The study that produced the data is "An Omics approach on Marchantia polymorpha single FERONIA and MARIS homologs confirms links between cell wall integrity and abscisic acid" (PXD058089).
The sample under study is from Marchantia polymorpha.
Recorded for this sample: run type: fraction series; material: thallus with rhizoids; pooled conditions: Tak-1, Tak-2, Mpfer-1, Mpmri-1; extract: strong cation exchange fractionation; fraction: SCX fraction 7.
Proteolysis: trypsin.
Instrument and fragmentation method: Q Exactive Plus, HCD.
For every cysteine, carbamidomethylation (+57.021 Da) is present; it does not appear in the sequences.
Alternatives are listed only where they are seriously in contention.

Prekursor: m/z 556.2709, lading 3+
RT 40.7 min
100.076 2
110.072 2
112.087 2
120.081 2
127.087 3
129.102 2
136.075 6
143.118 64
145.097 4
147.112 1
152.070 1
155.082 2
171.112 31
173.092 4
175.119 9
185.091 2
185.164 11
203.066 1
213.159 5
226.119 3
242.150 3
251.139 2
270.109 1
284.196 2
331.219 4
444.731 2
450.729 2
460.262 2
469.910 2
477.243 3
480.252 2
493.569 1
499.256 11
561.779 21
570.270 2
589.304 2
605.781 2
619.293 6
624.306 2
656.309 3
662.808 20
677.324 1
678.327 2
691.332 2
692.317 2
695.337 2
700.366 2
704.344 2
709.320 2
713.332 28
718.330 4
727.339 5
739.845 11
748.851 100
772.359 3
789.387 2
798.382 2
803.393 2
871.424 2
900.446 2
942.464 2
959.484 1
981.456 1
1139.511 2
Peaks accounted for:
- 175.119: y1 +R
- 331.219: y2 +R
- 460.262: y3 +E
- 589.304: y4 +E
- 789.387: y6 +AE
- 444.731: y7^2 +V
- 959.484: y8 +A
- 480.252: y8^2
- 561.779: y9^2 +Y
- 619.293: y10^2 +D
- 662.808: y11^2 +S
- 713.332: y12^2 +T
- 748.851: y13^2 +A
- 798.382: y14^2 +V
- 171.112: b2 +AV
- 242.150: b3 +A
- 772.359: y6-NH3
- 871.424: y7-NH3
- 942.464: y8-NH3
- 739.845: y13-H2O^2
- 143.118: a2
- 145.097: internal AT-CO
- 155.082: internal AT-H2O
- 173.092: internal AT
- 203.066: internal SD
- 112.087: immonium R-NH3
- 136.075: immonium Y
Sequence: AVATSDYAVAEEERR
Estimated confidence: very high
Runners-up: none
Chemical formula: C69H111N21O27 | Explained intensity: 77% | Precursor neutral mass: 1665.791 Da | Order taken from the database: A10-E11